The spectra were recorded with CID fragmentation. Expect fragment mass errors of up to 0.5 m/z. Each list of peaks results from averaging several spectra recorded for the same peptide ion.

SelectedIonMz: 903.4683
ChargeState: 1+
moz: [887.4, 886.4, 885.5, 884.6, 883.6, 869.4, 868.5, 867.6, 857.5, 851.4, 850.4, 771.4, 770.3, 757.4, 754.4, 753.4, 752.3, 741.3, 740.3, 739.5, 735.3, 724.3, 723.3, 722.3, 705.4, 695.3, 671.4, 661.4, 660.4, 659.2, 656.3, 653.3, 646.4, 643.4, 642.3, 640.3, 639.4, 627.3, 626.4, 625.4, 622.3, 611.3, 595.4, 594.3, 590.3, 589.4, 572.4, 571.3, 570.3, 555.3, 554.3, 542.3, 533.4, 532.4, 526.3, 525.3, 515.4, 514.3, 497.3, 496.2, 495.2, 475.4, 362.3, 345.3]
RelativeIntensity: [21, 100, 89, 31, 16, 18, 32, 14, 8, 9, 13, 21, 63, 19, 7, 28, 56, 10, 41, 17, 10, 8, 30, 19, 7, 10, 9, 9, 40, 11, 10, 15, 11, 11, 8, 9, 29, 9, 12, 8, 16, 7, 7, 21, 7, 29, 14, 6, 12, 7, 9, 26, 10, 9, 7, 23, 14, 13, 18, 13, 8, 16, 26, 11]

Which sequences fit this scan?
GWANLNTK (secure)

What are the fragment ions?
362.3 → y(3)
475.4 → y(4)
589.4 → y(5)
660.4 → y(6)
542.3 → b(5)
656.3 → b(6)
757.4 → b(7)
514.3 → a(5)
885.5 → parent-H2O
590.3 → y(5) M+1
661.4 → y(6) M+1

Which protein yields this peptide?
LPS-assembly protein LptD (lptD, P31554), residues 124 to 131.

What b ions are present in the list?
b5, b6 and b7.

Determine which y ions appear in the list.
y3, y4, y5 and y6.

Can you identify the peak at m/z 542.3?
That's b(5) at m/z 542.3, in other words the first 5 residues (GWANL), charge 1+.